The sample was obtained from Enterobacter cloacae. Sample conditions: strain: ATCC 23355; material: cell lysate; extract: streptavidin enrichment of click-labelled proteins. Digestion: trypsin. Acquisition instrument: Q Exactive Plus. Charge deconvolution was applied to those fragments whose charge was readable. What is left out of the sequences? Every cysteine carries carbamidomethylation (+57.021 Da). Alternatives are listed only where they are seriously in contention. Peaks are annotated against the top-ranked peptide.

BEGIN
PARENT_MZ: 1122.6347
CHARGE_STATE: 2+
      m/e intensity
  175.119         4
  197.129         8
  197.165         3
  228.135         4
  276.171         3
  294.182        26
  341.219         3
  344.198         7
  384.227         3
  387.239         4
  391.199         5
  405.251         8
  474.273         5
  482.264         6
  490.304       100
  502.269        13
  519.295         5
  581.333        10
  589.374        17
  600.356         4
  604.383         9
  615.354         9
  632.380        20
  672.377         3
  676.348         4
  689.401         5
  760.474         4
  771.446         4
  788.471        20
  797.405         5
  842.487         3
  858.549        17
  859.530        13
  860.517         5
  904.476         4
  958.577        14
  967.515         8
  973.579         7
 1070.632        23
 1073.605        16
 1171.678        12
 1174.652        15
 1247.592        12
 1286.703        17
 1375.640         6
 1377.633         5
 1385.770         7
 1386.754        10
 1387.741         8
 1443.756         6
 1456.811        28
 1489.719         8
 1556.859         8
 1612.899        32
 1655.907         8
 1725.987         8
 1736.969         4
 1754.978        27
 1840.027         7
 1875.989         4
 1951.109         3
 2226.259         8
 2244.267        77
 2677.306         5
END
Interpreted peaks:
internal VP	197.129
internal IN	228.135
y(2)-H2O	276.171
y(2)	294.182
internal INI	341.219
internal PVF	344.198
internal NIGV	384.227
b(3)-H2O	387.239
internal YIN	391.199
b(3)	405.251
internal PN(deam)GLV	482.264
y(4)	490.304
b(4)-NH3	502.269
b(4)	519.295
internal PN(deam)GLVV	581.333
y(5)	589.374
a(5)	604.383
b(5)-NH3	615.354
b(5)	632.380
b(6)-NH3	672.377
b(6)	689.401
a(7)	760.474
b(7)-NH3	771.446
b(7)	788.471
b(8)-NH3	842.487
y(8)	858.549
b(9)	958.577
y(9)	973.579
y(10)	1070.632
b(10)	1073.605
y(11)	1171.678
b(11)	1174.652
y(12)	1286.703
y(13)	1385.770
b(14)	1443.756
y(14)	1456.811
y(16)	1612.899
b(16)	1655.907
y(17)	1725.987
b(17)-H2O	1736.969
b(17)	1754.978
y(18)	1840.027
b(19)	1951.109
precursor	2244.267
Candidate sequences:
1. KYINIGVAVDTPN(deam)GLVVPVFK (confident)
PTMs: deamidation on N13
Calculated monoisotopic mass: 2243.2566 Da
Precursor mass error: -0.8 ppm
Intensity explained: 83%
Bonds covered: 15 of 20
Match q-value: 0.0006
Precursor neutral mass: 2243.255 Da